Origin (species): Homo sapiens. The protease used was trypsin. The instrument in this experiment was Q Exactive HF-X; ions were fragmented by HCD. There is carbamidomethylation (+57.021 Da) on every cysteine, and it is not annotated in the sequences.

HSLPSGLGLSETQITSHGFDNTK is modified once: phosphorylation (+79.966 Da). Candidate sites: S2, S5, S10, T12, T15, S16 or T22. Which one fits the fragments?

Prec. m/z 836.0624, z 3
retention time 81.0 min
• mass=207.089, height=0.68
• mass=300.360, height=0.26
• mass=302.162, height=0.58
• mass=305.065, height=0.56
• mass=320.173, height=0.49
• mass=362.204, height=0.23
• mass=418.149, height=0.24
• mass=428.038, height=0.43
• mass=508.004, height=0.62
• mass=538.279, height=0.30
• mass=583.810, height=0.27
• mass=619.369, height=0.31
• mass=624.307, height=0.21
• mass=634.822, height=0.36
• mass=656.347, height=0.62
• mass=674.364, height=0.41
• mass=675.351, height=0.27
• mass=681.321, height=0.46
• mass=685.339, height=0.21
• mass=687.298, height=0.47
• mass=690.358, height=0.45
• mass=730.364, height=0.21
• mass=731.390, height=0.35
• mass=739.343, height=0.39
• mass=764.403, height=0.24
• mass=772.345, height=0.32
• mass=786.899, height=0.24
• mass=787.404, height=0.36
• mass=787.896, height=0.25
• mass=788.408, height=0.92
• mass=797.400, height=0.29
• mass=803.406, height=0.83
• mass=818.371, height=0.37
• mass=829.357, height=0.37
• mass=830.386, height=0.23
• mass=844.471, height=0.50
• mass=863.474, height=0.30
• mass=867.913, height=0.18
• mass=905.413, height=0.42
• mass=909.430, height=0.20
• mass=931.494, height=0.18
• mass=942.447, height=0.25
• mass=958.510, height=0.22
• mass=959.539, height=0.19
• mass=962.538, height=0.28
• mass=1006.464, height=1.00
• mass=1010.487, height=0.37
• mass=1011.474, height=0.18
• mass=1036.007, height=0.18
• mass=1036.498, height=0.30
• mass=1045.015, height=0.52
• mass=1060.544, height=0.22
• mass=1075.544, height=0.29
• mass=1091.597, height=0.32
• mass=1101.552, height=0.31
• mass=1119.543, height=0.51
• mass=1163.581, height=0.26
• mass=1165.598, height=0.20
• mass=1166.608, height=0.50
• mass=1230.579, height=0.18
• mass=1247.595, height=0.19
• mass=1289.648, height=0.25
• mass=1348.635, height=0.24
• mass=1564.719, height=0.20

S2 is the modified position, so the peptide reads HS(ph)LPSGLGLSETQITSHGFDNTK. The ion evidence from b2 at 305.065, b3 at 418.149 and y20(2+) at 1045.015 matches a modified S2 and not a modification on S5. The signal assigned to b2 at 305.065, b8 at 829.357 and y20(2+) at 1045.015 is compatible with S2 and not with S10. The ions b2 at 305.065, y13(2+) at 739.343 and y20(2+) at 1045.015 fit S2 and not T12.

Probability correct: 98%
Ions assigned: {"b2-H3PO4": 207.089, "b2": 305.065, "b3-H3PO4": 320.173, "y3": 362.204, "b3": 418.149, "y5": 624.307, "b7-H3PO4": 674.364, "y6": 681.321, "b8-H3PO4": 731.390, "y13(2+)": 739.343, "b7": 772.345, "p-H3PO4(3+)": 803.406, "y7": 818.371, "b8": 829.357, "p-NH3(3+)": 830.386, "b9-H3PO4": 844.471, "y16(2+)": 867.913, "y8": 905.413, "b10-H3PO4": 931.494, "b9": 942.447, "y9": 1006.464, "b10-H2O": 1011.474, "y20-H2O(2+)": 1036.007, "y20-NH3(2+)": 1036.498, "y20(2+)": 1045.015, "b11-H3PO4": 1060.544, "y21(2+)": 1101.552, "y10": 1119.543, "y11-NH3": 1230.579, "y11": 1247.595, "b13-H3PO4": 1289.648, "y12": 1348.635, "y14": 1564.719}